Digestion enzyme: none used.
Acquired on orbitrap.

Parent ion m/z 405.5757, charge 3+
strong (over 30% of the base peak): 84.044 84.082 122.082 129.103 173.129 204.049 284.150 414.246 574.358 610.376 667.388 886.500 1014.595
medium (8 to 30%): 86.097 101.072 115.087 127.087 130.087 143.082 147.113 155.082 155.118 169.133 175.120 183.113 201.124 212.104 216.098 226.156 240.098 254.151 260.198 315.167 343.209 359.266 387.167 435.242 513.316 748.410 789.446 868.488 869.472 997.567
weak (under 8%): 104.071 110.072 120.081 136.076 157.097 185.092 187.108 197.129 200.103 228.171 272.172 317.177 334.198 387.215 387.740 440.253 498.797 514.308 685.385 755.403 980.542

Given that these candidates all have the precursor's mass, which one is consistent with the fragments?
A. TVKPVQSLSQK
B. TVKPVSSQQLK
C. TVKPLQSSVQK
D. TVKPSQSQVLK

D, namely TVKPSQSQVLK. Matched b and y fragment ions: 5 for A, 6 for B, 5 for C and 8 for D.

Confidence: confident, 99%
Peak assignments: 173.129 [a2]; 129.103 [y1-H2O]; 886.500 [y8]; 1014.595 [y9]; 84.082 [Imm-K-NH3]; 84.044 [Imm-Q-NH3]; 574.358 [y5]; 997.567 [y9-NH3]; 201.124 [b2]; 86.097 [Imm-L/I]; 147.113 [y1]; 101.072 [Imm-Q]; 869.472 [y8-NH3]; 260.198 [y2]; 130.087 [y1-NH3]; 359.266 [y3]; 315.167 [int. SQV]; 183.113 [b2-H2O]; 789.446 [y7]; 435.242 [y8-NH3²⁺]; 868.488 [y8-H2O]; 498.797 [y9-H2O²⁺]; 685.385 [y6-NH3]
Probable second peptide in the scan: AAGPVAAPR (2+, m/z 405.24): 143.082 [b2]; 175.120 [y1]; 200.103 [b3]; 272.172 [y2]; 343.209 [y3]; 414.246 [y4]; 513.316 [y5]; 667.388 [y7]